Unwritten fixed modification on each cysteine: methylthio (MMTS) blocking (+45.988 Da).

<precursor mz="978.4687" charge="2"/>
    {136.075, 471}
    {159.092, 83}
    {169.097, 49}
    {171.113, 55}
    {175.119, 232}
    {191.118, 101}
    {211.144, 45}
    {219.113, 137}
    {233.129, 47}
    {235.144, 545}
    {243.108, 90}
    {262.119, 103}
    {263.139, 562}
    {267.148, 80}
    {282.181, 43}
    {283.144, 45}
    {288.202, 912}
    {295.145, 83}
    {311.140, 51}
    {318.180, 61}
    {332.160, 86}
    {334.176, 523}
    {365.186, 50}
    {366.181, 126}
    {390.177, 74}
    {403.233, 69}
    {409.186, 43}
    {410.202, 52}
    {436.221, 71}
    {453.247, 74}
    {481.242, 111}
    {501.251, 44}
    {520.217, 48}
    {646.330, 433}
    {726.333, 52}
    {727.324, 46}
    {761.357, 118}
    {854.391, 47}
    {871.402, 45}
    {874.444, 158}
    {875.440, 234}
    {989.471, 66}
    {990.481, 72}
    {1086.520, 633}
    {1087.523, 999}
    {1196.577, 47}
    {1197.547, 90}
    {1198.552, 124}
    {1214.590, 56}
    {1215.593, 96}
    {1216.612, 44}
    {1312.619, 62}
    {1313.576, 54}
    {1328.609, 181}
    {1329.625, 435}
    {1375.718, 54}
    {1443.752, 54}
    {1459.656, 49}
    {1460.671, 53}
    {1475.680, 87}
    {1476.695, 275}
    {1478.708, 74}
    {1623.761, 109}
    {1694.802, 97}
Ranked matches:
* YVAFFNQPDIDGWDIR, secure
Elemental formula: C92H126N22O26 | Calculated monoisotopic mass: 1954.9214 Da | Error: +0.8 ppm | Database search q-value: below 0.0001 | Order taken from the database: Y1-V2, G12-W13
Peak assignments:
* 288.202 = y2
* 1086.520 = y9
* 263.139 = b2
* 235.144 = a2
* 334.176 = b3
* 136.075 = imm Y
* 646.330 = y5
* 175.119 = y1
* 1328.609 = y11
* 874.444 = y7
* 219.113 = internal AF
* 366.181 = internal AFF
* 1198.552 = y10-NH3 isotope
* 761.357 = y6
* 481.242 = b4
* 262.119 = internal FN
* 191.118 = internal AF-CO
* 1197.547 = y10-NH3
* 243.108 = internal NQ
* 1475.680 = y12
* 159.092 = imm W
* 295.145 = internal FF
* 267.148 = internal FF-CO
* 390.177 = internal FNQ
* 453.247 = a4
* 990.481 = y8 isotope
* 403.233 = y3
* 989.471 = y8
* 318.180 = internal VAF
* 1214.590 = y10
* 171.113 = internal VA
* 1196.577 = y10-H2O
* 409.186 = internal FFN

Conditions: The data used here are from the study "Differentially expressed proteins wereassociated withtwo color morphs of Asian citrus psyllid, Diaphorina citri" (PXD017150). Sample: Diaphorina citri. Digested with trypsin. MS instrument: Q Exactive.